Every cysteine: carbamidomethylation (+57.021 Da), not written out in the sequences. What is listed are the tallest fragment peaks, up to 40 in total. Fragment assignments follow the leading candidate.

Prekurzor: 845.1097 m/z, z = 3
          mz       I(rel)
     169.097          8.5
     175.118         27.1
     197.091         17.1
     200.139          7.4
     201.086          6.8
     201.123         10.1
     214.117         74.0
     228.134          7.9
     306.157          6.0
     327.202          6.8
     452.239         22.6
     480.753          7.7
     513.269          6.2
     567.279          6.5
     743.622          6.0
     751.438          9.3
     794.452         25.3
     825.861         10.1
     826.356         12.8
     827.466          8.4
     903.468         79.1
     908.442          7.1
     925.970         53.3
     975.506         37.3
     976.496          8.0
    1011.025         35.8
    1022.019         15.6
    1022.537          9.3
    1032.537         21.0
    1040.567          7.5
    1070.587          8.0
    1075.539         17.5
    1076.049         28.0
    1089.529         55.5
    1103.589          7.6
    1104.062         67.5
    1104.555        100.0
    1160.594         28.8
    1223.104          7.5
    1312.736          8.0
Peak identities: 175.12 -> y1 +R, 306.16 -> y2 +M, 903.47 -> y8, 452.24 -> y8^2, 925.97 -> y18^2, 975.51 -> y19^2 +V, 1011.03 -> y20^2 +A, 1075.54 -> y21^2 +E, 1104.06 -> y22^2 +G, 1160.59 -> y23^2 +I, 214.12 -> b2 +VN, 327.20 -> b3 +I, 513.27 -> b5 +GE, 197.09 -> b2-17, 567.28 -> b6-17, 200.14 -> NI-28 internal, 201.09 -> EA internal, 201.12 -> SI internal, 228.13 -> NI internal, 1076.05 -> y21^2+i, 1104.56 -> y22^2+i
ID: VNIGEAVGVIAAQSIGEPGTQLTMR + a sodium ion in place of a proton (+21.982 Da) (site open), probability 0.40 or something else, probability 0.60

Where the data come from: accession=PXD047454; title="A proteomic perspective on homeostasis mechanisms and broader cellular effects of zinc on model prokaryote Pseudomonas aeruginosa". In terms of species, the sample is from Pseudomonas aeruginosa PAO1. Sample conditions: material: cells; medium: M9 minimal medium; time: 16 h (mid-log phase). Cleaved with trypsin. Measurements were performed with Q Exactive as the instrument.